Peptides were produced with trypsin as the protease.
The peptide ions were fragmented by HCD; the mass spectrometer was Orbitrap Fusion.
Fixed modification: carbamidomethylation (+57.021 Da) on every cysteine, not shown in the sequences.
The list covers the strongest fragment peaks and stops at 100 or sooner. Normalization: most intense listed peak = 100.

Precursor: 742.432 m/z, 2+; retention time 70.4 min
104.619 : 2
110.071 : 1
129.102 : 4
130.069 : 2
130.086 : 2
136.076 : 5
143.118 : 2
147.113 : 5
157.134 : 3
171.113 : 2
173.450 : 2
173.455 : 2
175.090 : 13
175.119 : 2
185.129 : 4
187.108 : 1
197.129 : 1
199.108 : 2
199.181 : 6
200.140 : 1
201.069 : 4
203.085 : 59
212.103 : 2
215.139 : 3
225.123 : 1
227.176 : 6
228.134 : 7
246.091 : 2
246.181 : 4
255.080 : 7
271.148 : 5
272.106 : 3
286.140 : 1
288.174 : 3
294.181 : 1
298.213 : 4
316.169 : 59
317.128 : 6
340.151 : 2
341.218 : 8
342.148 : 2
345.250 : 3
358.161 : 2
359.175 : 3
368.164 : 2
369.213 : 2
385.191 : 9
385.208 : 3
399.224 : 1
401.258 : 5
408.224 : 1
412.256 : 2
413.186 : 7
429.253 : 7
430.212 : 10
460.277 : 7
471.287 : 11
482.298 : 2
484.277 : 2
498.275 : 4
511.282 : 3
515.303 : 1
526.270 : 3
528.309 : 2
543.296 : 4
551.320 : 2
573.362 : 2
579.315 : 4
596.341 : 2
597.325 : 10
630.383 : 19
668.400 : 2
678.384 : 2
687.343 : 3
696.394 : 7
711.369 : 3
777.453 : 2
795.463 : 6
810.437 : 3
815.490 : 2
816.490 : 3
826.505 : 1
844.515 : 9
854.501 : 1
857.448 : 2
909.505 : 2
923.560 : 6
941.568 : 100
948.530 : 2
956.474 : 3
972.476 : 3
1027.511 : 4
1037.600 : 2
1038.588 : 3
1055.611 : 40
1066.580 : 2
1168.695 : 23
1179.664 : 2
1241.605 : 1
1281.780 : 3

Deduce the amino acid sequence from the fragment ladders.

The precursor has m/z 742.432 and charge 2+, which gives a neutral mass of 1482.849 Da.

y ions, from the C-terminus, starting at water plus a proton (19.018):
y1 147.113: +128.095 = K
y2 246.181: +99.068 = V
y3 345.250: +99.069 = V
y4 460.277: +115.027 = D
y5 573.362: +113.085 = L/I
y6 630.383: +57.021 = G
y8 844.515: +214.132 = possibly L/I + T (order not shown)
y9 941.568: +97.053 = P
y10 1055.611: +114.043 = N
y11 1168.695: +113.084 = L/I
y12 1281.780: +113.085 = L/I
Between the last y ion and the whole peptide (MH+): 202.08 = possibly A + M, or D + S, or T + T (order not shown)

b series | from N-terminus | start H+ (1.007):
b2 203.085: +202.078 = possibly A + M, or D + S, or T + T (order not shown)
b3 316.169: +113.084 = L/I
b4 429.253: +113.084 = L/I
b5 543.296: +114.043 = N

That gives [202.078 Da]LLNP[214.132 Da]GLDVVK; these steps do not settle the rest. Mass does not tell L from I, so L stands for either.

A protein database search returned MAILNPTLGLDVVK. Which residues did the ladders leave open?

202.078 = MA (calculated 202.078)
214.132 = TL (calculated 214.132)
Total: 1482.848 Da calculated, 1482.849 Da from the precursor.

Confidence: 99%
Fragment matches:
941.568: y9
203.085: b2
316.169: b3
1055.611: y10
1168.695: y11
630.383: y6
175.090: a2
471.287: y9^2
597.325: internal-PTLGLD
844.515: y8
341.218: internal-ILN
429.253: b4
228.134: internal-LN
460.277: y4
199.181: internal-IL-CO
227.176: internal-IL
923.560: y9-H2O
147.113: y1
401.258: a4
246.181: y2
543.296: b5
298.213: internal-AIL
129.102: y1-H2O
185.129: internal-AI
345.250: y3
215.139: internal-TL
1281.780: y12
526.270: b5-NH3
288.174: a3
157.134: internal-AI-CO
1038.588: y10-NH3
385.208: internal-GLDV
573.362: y5
1037.600: y10-H2O
130.086: y1-NH3
482.298: internal-PTLGL
412.256: internal-AILN
668.400: y13-NH3^2
369.213: internal-PTLG
528.309: y10^2
143.118: internal-LG-CO
171.113: internal-LG
199.108: internal-PT
212.103: internal-NP
515.303: a5
197.129: internal-TL-H2O
826.505: y8-H2O
399.224: internal-LGLD
286.140: internal-GLD
200.140: internal-LN-CO
Probable co-eluting peptide: ELDVAGFETEFVK, charge 2, m/z 742.37; its peaks: b3 358.161, y8 956.474, y9 1027.511, y11 1241.605